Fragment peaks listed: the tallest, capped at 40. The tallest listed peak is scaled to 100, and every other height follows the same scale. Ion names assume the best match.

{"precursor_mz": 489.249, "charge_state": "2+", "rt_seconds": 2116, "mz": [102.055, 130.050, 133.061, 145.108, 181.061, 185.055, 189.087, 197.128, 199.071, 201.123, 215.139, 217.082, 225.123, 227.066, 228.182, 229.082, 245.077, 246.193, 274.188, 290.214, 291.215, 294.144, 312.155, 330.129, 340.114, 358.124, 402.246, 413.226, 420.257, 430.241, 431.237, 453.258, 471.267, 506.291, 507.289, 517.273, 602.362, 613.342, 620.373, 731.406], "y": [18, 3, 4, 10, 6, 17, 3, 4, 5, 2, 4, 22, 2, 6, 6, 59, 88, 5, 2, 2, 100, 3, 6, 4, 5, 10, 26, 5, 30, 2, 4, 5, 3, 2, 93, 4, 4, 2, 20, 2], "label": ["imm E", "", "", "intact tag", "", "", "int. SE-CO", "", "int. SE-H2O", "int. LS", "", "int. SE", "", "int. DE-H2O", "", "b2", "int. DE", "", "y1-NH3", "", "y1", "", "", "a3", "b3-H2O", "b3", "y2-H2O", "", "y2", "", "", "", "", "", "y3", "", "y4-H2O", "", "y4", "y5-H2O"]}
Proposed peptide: [Acetyl]-ADELSEK[iTRAQ4plex]
Reliability: 99%
Other possibilities: -
PTMs: acetylation on the N-terminus and an iTRAQ 4-plex tag on K7
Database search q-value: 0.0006
Source protein: Caveolin-1 (CAV1, Q03135)
Protein positions: 33-39
Species: Homo sapiens
Measured neutral mass: 976.483 Da
Residues the ladder does not order: A1-D2

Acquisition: The sample under study is from Homo sapiens. Sample details: strain: HCT116; material: cells; health: colorectal cancer; itraq mix: metastatic clone (116, 117) vs non-metastatic parent clone (114, 115). The sample was digested using trypsin. What were the spectra measured on? LTQ Orbitrap Velos.